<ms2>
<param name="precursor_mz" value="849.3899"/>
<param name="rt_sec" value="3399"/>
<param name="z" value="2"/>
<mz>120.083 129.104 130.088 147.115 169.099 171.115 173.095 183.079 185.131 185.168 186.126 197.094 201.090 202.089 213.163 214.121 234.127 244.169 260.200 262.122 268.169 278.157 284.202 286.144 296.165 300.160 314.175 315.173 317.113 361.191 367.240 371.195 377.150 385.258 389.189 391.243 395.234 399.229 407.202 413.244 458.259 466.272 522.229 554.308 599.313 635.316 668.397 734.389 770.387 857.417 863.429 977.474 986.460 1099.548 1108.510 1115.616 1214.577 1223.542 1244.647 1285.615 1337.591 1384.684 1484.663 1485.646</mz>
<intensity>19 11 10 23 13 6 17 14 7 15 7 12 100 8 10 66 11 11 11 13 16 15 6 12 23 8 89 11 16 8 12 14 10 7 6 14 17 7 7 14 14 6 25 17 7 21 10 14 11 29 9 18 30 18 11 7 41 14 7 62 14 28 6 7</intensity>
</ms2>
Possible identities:
* VNFNDMNEVIDEMK (99%)
PTMs: none
Chemical formula: C71H112N18O26S2
Backbone bonds with an ion: 12 of 13
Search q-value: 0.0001
Neutral mass: 1696.765 Da
Order not shown by the fragments: V1-N2
Labelled peaks:
  120.083 F immonium
  129.104 y1-H2O
  130.088 y1-NH3
  147.115 y1
  186.126 a2
  197.094 b2-NH3
  214.121 b2
  278.157 y2
  361.191 b3
  377.150 internal FND
  389.189 y3-H2O
  407.202 y3
  522.229 y4
  635.316 y5
  734.389 y6
  863.429 y7
  977.474 y8
  1108.510 y9
  1223.542 y10
  1337.591 y11
  1484.663 y12

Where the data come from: Sample details: material: bacterial cells; medium: meat simulation medium; time: exponential growth phase. The proteins had been digested by trypsin. The instrument was Q Exactive HF-X, and the fragmentation method was HCD.